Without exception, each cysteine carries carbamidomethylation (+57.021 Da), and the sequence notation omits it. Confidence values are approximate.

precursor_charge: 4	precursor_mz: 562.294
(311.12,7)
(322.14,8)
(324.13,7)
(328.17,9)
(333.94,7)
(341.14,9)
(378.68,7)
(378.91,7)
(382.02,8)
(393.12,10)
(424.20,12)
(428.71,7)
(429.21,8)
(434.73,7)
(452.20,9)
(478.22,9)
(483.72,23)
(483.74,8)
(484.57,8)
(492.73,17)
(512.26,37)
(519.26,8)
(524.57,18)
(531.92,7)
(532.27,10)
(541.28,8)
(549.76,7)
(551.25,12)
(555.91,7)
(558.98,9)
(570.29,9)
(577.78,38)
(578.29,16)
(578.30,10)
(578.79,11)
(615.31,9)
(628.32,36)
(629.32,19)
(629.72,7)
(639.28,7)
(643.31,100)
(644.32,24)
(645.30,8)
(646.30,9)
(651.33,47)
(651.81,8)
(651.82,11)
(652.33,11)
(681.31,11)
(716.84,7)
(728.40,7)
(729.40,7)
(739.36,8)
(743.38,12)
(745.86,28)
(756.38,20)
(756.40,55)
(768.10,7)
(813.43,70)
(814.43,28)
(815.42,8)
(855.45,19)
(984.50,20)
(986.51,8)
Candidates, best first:
- NGRLAMIGMFGLEVQSHVTGK selected as M+1 (more likely than not)
- NGRLAMNGMFGLEVQSHVTGK (less likely)
More than one peptide fits the precursor and some of the fragments.
Precursor neutral mass: 2245.147 Da (M+1 peak)
What each peak is, assuming the first: b3-NH3 = 311.12, b6++ = 322.14, b3 = 328.17, b4-NH3 = 424.20, y9++ = 492.73, b5 = 512.26, y5 = 541.28, y10++ = 549.76, y11++ = 577.78, y6 = 628.32, y6 isotope = 629.32, b6 = 643.31, b6 isotope = 644.32, y12++ = 651.33, y13++ = 716.84, a7 = 728.40, y14++ or b14++ = 745.86, y7 or b7 = 756.38, b8 = 813.43, b8 isotope = 814.43, y8 = 855.45, y9 = 984.50

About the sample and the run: Source species: Euglena gracilis. The sample: strain: NIES-48; material: cells; treatment: anaerobic (sealed, dark, no shaking, 2 days); medium: nitrogen-free modified Cramer-Myers medium pH 3.5; extract: K-epsilon-GG ubiquitin remnant peptide enrichment; method: timsTOF HT, 60 min gradient, DDA. Proteolysis was carried out with trypsin. Expect fragment mass errors of up to 0.5 m/z.